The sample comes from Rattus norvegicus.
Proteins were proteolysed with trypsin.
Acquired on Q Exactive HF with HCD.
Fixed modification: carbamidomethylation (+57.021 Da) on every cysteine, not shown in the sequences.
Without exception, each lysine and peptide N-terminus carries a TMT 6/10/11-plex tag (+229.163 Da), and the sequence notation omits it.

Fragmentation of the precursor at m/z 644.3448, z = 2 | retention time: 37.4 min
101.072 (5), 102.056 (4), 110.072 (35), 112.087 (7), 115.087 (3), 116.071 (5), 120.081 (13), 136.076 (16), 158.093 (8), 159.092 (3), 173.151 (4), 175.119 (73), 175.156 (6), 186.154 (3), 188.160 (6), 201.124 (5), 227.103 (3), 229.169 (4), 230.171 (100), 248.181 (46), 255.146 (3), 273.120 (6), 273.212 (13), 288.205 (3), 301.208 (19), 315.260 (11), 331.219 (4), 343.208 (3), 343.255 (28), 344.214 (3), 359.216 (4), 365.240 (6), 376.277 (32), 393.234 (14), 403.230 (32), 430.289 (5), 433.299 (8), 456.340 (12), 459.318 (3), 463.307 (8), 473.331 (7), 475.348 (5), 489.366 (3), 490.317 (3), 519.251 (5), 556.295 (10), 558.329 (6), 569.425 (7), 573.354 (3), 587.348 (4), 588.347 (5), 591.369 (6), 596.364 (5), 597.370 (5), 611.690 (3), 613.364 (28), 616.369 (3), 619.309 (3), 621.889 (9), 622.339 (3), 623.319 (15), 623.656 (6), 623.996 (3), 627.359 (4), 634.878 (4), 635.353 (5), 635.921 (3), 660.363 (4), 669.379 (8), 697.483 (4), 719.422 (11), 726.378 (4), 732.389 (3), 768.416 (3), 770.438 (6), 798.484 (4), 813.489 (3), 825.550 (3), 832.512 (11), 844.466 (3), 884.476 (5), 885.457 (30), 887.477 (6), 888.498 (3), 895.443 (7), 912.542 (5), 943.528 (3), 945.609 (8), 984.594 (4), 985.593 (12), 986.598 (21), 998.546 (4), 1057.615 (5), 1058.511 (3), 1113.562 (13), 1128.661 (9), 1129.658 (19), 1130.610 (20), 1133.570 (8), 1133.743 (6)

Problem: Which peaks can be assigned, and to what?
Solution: 112.087 [immonium R-NH3], 136.076 [immonium Y], 158.093 [y1-NH3], 175.119 [y1], 230.171 [cleaved tag], 273.120 [y2-NH3], 365.240 [a1], 393.234 [b1], 403.230 [y3], 556.295 [b2], 619.309 [y5], 669.379 [b3], 732.389 [y6], 770.438 [b4], 885.457 [b5], 895.443 [y7], 998.546 [b6], 1113.562 [b7]

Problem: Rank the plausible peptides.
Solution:
1. YYLTDIDR (near certain, 99%)
Another precursor seems to contribute: LLLQQSK/2 at m/z 644.43, with 376.277 [y1], 456.340 [b2], 463.307 [y2], 569.425 [b3], 591.369 [y3], 697.483 [b4], 719.422 [y4], 832.512 [y5]